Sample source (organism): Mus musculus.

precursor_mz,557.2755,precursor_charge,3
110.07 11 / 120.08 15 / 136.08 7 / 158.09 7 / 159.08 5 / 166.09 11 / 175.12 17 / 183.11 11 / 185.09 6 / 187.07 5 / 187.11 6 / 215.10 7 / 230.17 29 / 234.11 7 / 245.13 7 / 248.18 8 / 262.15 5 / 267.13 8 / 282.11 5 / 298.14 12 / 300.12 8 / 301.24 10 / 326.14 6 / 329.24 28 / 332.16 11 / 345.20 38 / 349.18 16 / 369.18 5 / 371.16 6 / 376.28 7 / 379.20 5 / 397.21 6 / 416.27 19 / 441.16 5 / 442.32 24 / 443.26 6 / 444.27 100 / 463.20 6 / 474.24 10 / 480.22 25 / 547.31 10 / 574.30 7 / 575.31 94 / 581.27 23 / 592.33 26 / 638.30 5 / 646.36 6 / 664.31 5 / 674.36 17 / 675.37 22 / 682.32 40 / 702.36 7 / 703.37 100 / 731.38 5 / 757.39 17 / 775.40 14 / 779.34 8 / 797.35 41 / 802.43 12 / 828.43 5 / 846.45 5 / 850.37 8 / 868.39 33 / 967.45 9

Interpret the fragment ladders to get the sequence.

In neutral form, the 3+ precursor at m/z 557.2755 has a mass of 1668.805 Da.

We read the y series from the C-terminus, starting from water plus a proton (19.018):
y1 175.12: +156.10 = R
y2 262.15: +87.03 = S
y3 349.18: +87.03 = S
y4 480.22: +131.04 = M
y5 581.27: +101.05 = T
y6 682.32: +101.05 = T
y7 797.35: +115.03 = tentatively D
y8 868.39: +71.04 = A
y9 967.45: +99.06 = V
Intact peptide (MH+) less the final y ion: 702.36 = residues not identified by this step

b series, reading in from the N-terminus, initial value a proton (1.007):
b1 345.20: +344.19 = D with the terminal +229.16
b2 444.27: +99.07 = V
b3 575.31: +131.04 = M
b4 703.37: +128.06 = Q
b5 802.43: +99.06 = V

What the steps support is (tmt)-DVMQVA(115.03 Da)TTMSSR; they leave the rest open.

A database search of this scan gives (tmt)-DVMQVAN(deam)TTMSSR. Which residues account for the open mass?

- N(deam): calculated 115.027, observed 115.03
The peptide's calculated mass is 1668.801 Da.

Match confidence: 99%
What each peak is:
* 703.37 = b4
* 444.27 = b2
* 575.31 = b3
* 797.35 = y7
* 682.32 = y6
* 345.20 = b1
* 868.39 = y8
* 230.17 = whole tag
* 480.22 = y4
* 581.27 = y5
* 675.37 = a4
* 416.27 = a2
* 175.12 = y1
* 349.18 = y3
* 802.43 = b5
* 332.16 = y3-17
* 547.31 = a3
* 967.45 = y9
* 850.37 = y8-18
* 779.34 = y7-18
* 245.13 = y2-17
* 158.09 = y1-17
* 463.20 = y4-17
* 187.07 = int(AN(deam))
* 664.31 = y6-18
* 159.08 = int(AN(deam)-28)
* 262.15 = y2